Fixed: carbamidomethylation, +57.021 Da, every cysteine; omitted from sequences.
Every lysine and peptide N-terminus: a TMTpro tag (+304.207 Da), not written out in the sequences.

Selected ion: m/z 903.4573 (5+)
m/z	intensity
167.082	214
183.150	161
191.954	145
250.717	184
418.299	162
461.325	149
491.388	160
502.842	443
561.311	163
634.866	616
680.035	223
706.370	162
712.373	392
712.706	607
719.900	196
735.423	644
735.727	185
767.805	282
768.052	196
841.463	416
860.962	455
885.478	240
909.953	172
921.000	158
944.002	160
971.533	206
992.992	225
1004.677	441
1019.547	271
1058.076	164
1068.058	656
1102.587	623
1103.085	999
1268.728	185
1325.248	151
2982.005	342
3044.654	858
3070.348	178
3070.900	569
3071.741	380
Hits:
- IAKT[Phospho]PS[Phospho]PPEEPS[Phospho]PLPSPTASPNHTLAPASPAPVRPR: very weak
- IAKT[Phospho]PS[Phospho]PPEEPSPLPSPTAS[Phospho]PNHTLAPASPAPVRPR: very weak
- IAKT[Phospho]PS[Phospho]PPEEPSPLPS[Phospho]PTASPNHTLAPASPAPVRPR: very weak
The doubt is over which residue is modified.
Assigned peaks, assuming the first: 735.423 = y14++ | 418.299 = b1 | 461.325 = b3++ | 909.953 = b10++ | 1102.587 = y22-NH3++ | 1004.677 = b4-H3PO4 | 502.842 = b4-H3PO4++ | 1268.728 = b6-H3PO4 | 634.866 = b6-H3PO4++ | 860.962 = b10-H3PO4++ | 992.992 = b12-H3PO4++ | 1103.085 = y22-NH3++ isotope

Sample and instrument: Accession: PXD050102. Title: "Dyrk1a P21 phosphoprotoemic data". Sample organism: Mus musculus. Sample conditions: material: whole brain; time: postnatal day 21; extract: phosphopeptide immunoaffinity enrichment. Proteins were digested with trypsin. Instrument used: Orbitrap Fusion. Fragmentation used: HCD.